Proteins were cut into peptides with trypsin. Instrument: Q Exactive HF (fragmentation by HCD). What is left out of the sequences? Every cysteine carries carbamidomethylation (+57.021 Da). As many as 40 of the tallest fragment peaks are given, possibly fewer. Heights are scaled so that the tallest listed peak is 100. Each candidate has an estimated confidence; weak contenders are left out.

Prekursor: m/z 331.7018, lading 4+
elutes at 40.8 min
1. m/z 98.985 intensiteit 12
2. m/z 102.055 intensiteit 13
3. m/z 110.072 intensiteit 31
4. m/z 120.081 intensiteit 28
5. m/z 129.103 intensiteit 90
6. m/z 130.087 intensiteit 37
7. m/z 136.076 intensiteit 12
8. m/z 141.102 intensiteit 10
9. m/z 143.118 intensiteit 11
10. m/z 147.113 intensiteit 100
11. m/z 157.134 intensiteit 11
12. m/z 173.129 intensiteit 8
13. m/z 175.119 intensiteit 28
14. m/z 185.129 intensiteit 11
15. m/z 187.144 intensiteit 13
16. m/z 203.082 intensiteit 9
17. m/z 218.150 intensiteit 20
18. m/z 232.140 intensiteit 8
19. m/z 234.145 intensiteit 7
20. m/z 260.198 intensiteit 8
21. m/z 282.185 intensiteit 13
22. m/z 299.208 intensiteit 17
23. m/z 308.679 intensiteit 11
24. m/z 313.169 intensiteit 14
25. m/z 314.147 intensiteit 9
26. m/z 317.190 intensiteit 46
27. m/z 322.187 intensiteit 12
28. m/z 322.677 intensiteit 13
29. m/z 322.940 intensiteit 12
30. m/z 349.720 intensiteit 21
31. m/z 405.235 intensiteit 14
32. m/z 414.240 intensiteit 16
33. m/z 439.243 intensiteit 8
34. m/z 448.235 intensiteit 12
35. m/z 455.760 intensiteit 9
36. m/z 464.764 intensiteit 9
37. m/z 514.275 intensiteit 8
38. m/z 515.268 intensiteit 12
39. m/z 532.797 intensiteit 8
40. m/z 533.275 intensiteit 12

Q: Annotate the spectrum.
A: 147.113 y1; 129.103 y1-H2O; 130.087 y1-NH3; 349.720 y6++; 299.208 b3; 414.240 y7++; 405.235 y7-H2O++; 282.185 b3-NH3; 102.055 immonium E; 141.102 b3-H2O++; 455.760 y8-H2O++; 464.764 y8++; 439.243 internal GRPQ; 260.198 y2; 532.797 b10++

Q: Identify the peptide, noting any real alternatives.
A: KLGPTEGRPQLK (99%)

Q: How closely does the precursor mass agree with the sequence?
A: m/z calculated: 331.6990. Resulting error: +8.3 ppm.

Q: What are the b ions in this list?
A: b3 and b10.

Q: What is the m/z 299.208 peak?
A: Identity of m/z 299.208: b3 - the first 3 residues (KLG), charge 1+.